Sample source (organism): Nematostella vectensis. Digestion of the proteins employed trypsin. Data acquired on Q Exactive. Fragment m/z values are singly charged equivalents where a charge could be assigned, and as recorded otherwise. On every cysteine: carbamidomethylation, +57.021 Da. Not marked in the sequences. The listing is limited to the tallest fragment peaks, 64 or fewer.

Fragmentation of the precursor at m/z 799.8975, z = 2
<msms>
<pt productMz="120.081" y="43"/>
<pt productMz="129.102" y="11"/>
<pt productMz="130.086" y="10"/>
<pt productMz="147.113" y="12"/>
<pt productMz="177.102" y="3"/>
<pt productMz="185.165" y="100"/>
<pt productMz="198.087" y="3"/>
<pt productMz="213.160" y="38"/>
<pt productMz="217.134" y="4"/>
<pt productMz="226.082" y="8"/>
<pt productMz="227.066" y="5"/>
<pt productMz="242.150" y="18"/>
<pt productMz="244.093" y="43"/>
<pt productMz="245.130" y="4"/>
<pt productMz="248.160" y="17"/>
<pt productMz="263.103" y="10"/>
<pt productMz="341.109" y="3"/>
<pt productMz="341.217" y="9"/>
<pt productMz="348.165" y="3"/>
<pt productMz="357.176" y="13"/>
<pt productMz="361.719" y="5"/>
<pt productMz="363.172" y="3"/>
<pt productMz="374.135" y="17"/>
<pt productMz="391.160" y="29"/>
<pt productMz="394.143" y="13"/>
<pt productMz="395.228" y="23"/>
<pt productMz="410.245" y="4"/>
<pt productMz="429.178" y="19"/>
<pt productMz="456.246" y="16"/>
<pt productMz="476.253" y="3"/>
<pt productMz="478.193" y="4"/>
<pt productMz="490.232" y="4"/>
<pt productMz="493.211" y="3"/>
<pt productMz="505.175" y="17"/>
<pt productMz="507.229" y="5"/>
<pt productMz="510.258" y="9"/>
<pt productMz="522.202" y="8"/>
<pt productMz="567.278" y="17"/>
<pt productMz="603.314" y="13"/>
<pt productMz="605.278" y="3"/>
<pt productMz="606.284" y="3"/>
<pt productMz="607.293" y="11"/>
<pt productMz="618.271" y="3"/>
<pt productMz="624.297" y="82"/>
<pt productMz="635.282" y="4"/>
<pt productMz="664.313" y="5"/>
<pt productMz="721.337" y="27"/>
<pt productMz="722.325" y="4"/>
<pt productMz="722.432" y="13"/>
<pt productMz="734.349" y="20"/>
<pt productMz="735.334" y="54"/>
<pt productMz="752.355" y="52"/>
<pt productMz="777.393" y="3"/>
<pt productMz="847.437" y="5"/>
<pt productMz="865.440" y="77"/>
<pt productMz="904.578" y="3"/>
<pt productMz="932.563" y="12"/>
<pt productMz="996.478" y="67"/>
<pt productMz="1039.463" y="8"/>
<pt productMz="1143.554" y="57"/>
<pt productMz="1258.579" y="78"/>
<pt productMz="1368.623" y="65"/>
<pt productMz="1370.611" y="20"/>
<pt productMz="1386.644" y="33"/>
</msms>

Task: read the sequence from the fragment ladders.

With m/z 799.8975 and charge 2+, the precursor has a neutral mass of 1597.780 Da.

y series, reading in from the C-terminus, initial value water plus a proton (19.018):
y1 147.113: +128.095 = K
y2 248.160: +101.047 = T
y3 395.228: +147.068 = F
y4 510.258: +115.030 = D
y5 567.278: +57.020 = G
y6 624.297: +57.019 = G
y7 752.355: +128.058 = Q
y8 865.440: +113.085 = L/I
y9 996.478: +131.038 = M
y10 1143.554: +147.076 = F
y11 1258.579: +115.025 = D
y12 1386.644: +128.065 = Q
From the final y ion to the full peptide (MH+): 212.14 = tentatively L/I + V, order unknown

With a proton (1.007) as the starting point, the b ladder from the N-terminus reads:
b2 213.160: +212.153 = tentatively L/I + V, order unknown
b3 341.217: +128.057 = Q
b4 456.246: +115.029 = D
b5 603.314: +147.068 = F
b6 734.349: +131.035 = M
b7 847.437: +113.088 = L/I

Sequence with mass gaps: [212.153 Da]QDFMLQGGDFTK. L = Leu or Ile.

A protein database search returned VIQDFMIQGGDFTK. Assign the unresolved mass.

- VI: calculated 212.152, observed 212.153
Calculated mass 1597.781 Da; observed 1597.780 Da.

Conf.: secure, 99%
Ion assignments: imm F at 120.081, y1-18 at 129.102, y1-17 at 130.086, y1 at 147.113, a2 at 185.165, b2 at 213.160, int(IQ) at 242.150, int(QD) at 244.093, int(MI) at 245.130, y2 at 248.160, int(DF) at 263.103, b3 at 341.217, int(IQD) at 357.176, int(QDF) at 391.160, int(DFM) at 394.143, y3 at 395.228, b4 at 456.246, y9-17^2+ at 490.232, int(DFMI) at 507.229, y4 at 510.258, int(QDFM) at 522.202, y5 at 567.278, b5 at 603.314, y6-18 at 606.284, y6 at 624.297, b6 at 734.349, y7-17 at 735.334, y7 at 752.355, b7 at 847.437, y8 at 865.440, y9 at 996.478, y10 at 1143.554, y11 at 1258.579, y12-18 at 1368.623, y12 at 1386.644